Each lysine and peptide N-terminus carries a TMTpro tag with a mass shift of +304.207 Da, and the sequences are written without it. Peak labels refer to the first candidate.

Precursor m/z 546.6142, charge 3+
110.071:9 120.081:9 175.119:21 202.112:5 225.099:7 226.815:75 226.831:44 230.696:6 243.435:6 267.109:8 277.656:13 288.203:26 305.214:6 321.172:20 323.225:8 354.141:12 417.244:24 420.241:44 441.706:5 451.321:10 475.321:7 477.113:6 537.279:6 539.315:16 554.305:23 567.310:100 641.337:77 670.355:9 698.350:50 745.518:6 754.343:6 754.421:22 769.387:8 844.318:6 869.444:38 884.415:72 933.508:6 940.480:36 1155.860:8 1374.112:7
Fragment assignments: y1 at 175.12, y2 at 288.20, y3 at 417.24, y4 at 554.31, y4++ at 277.66, y5 at 641.34, y5++ at 321.17, y6 at 754.42, y7 at 869.44, y8 at 940.48, b1 at 420.24, b2 at 567.31, b3 at 698.35, b4 at 769.39, b5 at 884.42, y4-NH3 at 537.28, a2 at 539.32, a3 at 670.36, int. SH at 225.10, int. HE at 267.11, int. SHE at 354.14, imm. H at 110.07, imm. F at 120.08, cleaved tag at 305.21
First choice: DFMADISHELR (99%)
Molecular formula: C65[13C]7H113N17[15N]2O22S
Precursor mass error: +0.2 ppm
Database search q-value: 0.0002
Observed mass: 1636.821 Da
Order not fixed by the main ion series: none

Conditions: Proteins were subjected to digestion with trypsin. The instrument used was Orbitrap Fusion Lumos.